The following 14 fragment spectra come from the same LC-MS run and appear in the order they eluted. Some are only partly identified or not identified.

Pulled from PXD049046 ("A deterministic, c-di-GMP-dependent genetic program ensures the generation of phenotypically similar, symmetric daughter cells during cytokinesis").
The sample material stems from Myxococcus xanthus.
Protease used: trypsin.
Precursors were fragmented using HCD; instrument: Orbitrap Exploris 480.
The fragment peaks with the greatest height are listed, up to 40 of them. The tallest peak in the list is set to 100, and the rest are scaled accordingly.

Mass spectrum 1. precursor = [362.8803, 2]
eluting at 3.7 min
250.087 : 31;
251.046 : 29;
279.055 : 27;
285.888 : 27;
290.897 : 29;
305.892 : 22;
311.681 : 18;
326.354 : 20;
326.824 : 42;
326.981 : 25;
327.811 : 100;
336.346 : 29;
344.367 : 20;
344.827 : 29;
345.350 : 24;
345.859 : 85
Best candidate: unknown
Measured neutral mass: 723.746 Da

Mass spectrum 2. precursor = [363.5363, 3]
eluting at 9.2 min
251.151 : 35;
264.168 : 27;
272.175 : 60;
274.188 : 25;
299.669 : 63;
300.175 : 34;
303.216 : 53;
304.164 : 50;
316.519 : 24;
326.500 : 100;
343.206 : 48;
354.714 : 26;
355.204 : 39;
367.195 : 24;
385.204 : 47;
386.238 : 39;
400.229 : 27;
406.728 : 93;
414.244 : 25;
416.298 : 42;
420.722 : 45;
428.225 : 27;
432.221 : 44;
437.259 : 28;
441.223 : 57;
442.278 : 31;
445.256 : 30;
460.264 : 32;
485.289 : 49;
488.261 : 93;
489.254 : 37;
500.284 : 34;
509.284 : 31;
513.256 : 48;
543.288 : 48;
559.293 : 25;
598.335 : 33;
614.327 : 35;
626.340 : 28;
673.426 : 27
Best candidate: unassigned
Measured neutral mass: 1087.587 Da

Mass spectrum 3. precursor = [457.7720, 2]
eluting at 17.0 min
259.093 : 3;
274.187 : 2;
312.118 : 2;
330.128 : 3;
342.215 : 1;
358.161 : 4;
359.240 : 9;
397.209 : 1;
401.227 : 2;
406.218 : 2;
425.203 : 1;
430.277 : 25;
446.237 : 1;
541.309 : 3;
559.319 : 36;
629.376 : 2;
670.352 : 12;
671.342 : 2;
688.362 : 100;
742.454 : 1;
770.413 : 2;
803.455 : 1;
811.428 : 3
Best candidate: LPESLTVR
Estimated probability: 30%
Other candidates: something else, probability 70%
Measured neutral mass: 913.529 Da
Peaks accounted for: 274.187 -> y2; 401.227 -> y7^2

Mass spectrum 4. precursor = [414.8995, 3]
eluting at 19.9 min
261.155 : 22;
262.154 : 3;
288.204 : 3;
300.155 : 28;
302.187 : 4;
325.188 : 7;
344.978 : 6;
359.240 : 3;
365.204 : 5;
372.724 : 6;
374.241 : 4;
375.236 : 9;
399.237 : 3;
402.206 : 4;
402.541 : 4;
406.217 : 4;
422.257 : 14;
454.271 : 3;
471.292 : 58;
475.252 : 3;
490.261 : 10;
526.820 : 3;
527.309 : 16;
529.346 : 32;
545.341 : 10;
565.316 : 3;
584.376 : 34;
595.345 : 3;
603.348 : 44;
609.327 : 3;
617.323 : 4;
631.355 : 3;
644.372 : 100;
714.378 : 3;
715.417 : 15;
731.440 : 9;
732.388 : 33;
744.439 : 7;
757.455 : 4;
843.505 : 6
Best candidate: LREEAERALR
Estimated probability: 25%
Other candidates: something else, probability 75%
Measured neutral mass: 1241.677 Da
Peaks accounted for: 288.204 -> y2; 300.155 -> b5^2; 359.240 -> y3; 399.237 -> b3; 565.316 -> y9^2; 644.372 -> y5; 715.417 -> y6

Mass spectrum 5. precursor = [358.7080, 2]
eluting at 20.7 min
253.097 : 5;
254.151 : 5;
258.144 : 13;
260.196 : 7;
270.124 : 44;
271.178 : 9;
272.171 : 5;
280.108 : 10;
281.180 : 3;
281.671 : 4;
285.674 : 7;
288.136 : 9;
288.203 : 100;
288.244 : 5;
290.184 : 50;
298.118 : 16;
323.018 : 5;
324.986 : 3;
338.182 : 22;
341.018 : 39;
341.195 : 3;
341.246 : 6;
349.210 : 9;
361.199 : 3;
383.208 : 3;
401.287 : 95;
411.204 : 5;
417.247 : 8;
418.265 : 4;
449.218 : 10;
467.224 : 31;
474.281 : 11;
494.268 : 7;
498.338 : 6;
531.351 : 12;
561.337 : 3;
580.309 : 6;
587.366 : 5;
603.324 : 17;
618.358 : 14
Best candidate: unidentified
Measured neutral mass: 715.401 Da

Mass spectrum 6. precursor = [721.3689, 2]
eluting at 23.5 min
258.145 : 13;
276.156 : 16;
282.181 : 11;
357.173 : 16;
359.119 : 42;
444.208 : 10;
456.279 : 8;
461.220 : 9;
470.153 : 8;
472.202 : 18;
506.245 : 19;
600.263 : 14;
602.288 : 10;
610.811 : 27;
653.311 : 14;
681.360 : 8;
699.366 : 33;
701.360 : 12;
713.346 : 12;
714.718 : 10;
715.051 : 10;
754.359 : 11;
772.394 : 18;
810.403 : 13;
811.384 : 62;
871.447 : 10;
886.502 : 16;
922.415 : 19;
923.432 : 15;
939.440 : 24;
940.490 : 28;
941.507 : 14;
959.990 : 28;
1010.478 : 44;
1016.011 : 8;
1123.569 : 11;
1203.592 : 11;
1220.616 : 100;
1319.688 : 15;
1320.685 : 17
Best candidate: none found
Measured neutral mass: 1440.723 Da
Several fragments fit a peptide of similar m/z: LQDQDIKVPLAQGTFTEEK (3+, m/z 720.71): 276.156 -> y2; 506.245 -> y4; 600.263 -> b5; 653.311 -> y5; 713.346 -> b6; 754.359 -> y6; 811.384 -> y7; 939.440 -> y8; 1010.478 -> y9; 1123.569 -> y10; 1220.616 -> y11; 1319.688 -> y12

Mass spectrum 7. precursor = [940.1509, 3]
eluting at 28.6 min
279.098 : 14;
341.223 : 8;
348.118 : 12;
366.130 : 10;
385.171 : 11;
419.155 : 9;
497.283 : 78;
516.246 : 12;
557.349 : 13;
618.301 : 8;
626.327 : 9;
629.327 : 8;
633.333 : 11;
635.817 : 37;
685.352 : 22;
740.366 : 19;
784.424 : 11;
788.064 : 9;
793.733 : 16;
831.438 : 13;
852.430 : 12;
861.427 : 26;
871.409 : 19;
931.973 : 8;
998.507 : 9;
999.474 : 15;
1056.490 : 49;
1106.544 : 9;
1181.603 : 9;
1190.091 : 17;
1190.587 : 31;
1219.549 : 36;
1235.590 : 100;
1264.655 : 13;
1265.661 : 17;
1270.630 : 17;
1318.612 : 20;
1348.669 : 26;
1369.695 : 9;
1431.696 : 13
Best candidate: no confident match
Measured neutral mass: 2817.431 Da

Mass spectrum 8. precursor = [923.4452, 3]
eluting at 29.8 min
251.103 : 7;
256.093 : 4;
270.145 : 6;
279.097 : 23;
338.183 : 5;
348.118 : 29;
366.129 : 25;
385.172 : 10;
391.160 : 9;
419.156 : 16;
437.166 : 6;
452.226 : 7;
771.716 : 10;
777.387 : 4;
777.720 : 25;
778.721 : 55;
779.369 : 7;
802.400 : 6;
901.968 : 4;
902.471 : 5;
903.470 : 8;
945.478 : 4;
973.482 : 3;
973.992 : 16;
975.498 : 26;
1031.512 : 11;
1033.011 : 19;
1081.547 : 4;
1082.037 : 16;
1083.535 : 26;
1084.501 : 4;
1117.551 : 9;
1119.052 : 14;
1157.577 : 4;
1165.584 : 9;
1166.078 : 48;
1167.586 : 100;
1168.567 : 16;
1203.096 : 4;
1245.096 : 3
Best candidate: unknown
Measured neutral mass: 2767.314 Da

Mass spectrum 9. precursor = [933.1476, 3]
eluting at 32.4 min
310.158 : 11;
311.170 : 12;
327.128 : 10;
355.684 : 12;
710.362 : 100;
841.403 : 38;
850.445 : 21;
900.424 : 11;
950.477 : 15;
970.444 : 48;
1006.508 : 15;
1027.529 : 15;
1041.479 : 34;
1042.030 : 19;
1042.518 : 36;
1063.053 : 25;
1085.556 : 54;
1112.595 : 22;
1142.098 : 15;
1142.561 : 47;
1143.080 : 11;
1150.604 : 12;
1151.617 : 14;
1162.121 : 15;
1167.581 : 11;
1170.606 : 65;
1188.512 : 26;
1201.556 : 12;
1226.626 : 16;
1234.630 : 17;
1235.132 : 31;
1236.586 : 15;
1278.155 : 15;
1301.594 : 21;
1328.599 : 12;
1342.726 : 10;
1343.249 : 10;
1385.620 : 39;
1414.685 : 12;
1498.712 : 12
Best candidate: unidentified
Measured neutral mass: 2796.421 Da
Several fragments fit a peptide of similar m/z: GIALGC[+57.0215]EQAGC[+57.0215]ALLGGETAEMPGFYAR (3+, m/z 933.77): 710.362 -> y6; 841.403 -> y7; 900.424 -> b9; 970.444 -> y8; 1041.479 -> y9; 1188.512 -> b12; 1301.594 -> b13; 1328.599 -> y12; 1385.620 -> y13; 1414.685 -> b14

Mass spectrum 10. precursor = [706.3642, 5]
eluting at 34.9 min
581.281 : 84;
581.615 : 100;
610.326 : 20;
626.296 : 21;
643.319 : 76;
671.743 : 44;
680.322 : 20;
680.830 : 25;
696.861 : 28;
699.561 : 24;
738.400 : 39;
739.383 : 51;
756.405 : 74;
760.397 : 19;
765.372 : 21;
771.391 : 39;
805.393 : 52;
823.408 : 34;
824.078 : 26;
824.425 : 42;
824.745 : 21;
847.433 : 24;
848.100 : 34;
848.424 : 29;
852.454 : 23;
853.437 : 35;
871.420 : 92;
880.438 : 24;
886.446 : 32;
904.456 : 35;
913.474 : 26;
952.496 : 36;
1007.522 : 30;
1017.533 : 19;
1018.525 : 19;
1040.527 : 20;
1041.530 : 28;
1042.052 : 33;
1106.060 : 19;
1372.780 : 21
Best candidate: unknown
Measured neutral mass: 3526.785 Da

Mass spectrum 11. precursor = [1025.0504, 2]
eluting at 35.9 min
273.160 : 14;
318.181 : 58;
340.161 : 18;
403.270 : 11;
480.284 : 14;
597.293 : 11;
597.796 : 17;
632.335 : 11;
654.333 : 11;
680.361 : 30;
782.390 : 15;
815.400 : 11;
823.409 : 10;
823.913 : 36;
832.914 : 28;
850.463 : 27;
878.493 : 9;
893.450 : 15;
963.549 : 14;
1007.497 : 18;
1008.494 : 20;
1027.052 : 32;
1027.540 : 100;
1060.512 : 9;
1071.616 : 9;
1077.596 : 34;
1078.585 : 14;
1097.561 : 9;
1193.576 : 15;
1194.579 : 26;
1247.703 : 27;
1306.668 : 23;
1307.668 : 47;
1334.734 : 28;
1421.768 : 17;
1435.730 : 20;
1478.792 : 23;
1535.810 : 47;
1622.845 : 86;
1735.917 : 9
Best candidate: no confident match
Measured neutral mass: 2048.086 Da

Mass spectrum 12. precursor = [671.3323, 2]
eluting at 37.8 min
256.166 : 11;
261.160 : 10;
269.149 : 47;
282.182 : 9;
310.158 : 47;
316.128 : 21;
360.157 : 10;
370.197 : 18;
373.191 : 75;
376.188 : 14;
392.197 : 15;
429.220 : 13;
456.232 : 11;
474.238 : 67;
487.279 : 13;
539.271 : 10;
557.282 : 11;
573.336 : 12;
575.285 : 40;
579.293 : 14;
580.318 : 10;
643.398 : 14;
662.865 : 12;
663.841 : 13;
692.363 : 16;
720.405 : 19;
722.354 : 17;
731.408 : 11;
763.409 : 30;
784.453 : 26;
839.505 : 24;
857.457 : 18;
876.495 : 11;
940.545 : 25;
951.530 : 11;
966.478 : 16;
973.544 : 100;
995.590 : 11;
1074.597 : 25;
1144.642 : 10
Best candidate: no peptide assigned
Measured neutral mass: 1340.650 Da

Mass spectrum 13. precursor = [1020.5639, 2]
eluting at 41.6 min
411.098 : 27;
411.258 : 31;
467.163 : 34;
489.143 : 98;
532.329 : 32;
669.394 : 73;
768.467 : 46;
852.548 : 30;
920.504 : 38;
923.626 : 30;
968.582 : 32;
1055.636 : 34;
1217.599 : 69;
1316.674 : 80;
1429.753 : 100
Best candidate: SLPSLLLVDDSDAILALER
Estimated probability: 60%
Other candidates: something else, probability 40%
Measured neutral mass: 2039.113 Da
Peaks accounted for: 411.258 -> internal-LPSL; 768.467 -> y7-NH3; 920.504 -> y17^2; 1217.599 -> y11; 1316.674 -> y12; 1429.753 -> y13

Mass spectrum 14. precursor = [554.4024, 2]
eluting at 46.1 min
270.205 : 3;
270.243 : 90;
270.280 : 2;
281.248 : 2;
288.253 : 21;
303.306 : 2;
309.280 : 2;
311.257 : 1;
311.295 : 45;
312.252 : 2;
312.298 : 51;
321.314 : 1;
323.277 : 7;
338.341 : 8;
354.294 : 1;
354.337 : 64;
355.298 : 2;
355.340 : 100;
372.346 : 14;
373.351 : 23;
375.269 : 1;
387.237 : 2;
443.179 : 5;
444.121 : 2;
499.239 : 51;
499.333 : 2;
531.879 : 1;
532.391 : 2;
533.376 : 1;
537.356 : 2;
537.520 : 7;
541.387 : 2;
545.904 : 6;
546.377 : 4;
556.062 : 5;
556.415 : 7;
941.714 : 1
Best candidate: not identified
Measured neutral mass: 1106.790 Da